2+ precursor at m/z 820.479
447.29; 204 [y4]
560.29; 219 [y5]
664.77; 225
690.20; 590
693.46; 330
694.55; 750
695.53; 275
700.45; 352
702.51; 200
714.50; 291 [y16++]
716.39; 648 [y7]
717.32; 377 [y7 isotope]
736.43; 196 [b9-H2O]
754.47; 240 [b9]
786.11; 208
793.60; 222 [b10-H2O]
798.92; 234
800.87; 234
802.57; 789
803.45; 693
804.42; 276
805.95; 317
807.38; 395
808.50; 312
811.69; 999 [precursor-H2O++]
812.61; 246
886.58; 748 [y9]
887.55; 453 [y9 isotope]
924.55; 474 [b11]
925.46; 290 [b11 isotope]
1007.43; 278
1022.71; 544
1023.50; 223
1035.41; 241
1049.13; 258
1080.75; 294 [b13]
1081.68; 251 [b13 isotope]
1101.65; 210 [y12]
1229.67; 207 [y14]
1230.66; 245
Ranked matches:
- IVVVGAGSAGIGVLNSAR (99%)
Share of listed intensity explained: 43%; Bond coverage: 7 of 17; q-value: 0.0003; Protein match: Malic enzyme (KP509_22G025900, A0A8T2S3G5); Position in protein: 336-353; Taxon: Ceratopteris richardii; Precursor neutral mass: 1638.943 Da

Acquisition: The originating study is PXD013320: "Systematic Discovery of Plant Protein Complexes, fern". This one is from Ceratopteris richardii. Frozen fronds powdered, extracted in Tris/NaCl/NP40 buffer, fractionated by SEC (BioSep SEC-s4000), SP3 bead digestion with trypsin, C18 desalting, Orbitrap Fusion data-dependent CID, 75 min gradient. Recorded for this sample: run type: fraction series; material: frond extract; extract: native extract, size exclusion chromatography. Enzyme used for proteolysis: trypsin. Instrument: Orbitrap Fusion. The fragment scans are low resolution (about ±0.5 m/z).